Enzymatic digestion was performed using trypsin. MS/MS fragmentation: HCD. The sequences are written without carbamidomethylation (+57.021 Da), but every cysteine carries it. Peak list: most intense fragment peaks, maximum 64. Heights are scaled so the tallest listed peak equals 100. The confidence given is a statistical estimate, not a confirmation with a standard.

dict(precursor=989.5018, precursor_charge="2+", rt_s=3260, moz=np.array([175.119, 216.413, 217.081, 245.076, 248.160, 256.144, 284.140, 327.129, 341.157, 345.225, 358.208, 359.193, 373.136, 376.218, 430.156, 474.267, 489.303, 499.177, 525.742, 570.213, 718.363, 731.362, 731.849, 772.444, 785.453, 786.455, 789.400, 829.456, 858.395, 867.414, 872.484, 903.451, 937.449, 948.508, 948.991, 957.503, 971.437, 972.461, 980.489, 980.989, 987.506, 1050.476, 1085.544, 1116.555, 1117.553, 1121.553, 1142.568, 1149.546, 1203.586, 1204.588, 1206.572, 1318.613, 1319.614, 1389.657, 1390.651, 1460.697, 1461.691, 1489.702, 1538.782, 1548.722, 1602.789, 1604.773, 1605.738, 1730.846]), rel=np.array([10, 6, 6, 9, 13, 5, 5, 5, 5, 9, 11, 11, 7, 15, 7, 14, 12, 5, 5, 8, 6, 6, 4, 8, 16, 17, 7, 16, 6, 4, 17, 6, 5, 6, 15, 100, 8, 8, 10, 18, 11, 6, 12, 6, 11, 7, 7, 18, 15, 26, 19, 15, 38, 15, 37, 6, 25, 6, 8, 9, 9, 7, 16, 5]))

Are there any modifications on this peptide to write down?
Yes, modified as follows: oxidation on M9.

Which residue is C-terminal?
K, lysine.

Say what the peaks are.
y2 +TK = 248.16, y3 +Q = 376.22, y4 +I = 489.30, y7 +GPW = 829.46, b6 = 718.36, b7 +A = 789.40, b8 +N = 903.45, b9 +M(+15.99) = 1050.48, b9++ = 525.74, b10 +V = 1149.55, b11 +G = 1206.57, b13 +PW = 1489.70, b14 +I = 1602.79, b15 +Q = 1730.85, y3-H2O = 358.21, y3-NH3 = 359.19, b10-CH4SO = 1085.54, b11-CH4SO = 1142.57, b14-CH4SO = 1538.78, a10 = 1121.55, parent-CH4SO++ = 957.50, parent-H2O++ = 980.49, parent-NH3++ = 980.99

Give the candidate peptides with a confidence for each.
RQFASQANM(+15.99)VGPWIQTK
Probability correct: 0.99
Further peaks fit a co-eluting peptide: DEQGSAADSEDSPTIEAVR/2 at m/z 988.94, with y1 = 175.12, b2 = 245.08, y3 = 345.23, b3 = 373.14, b4 = 430.16, y4 = 474.27, y7 = 785.45, y8 = 872.48, y9 = 987.51, y10 = 1116.56, y11 = 1203.59, y12 = 1318.61, y13 = 1389.66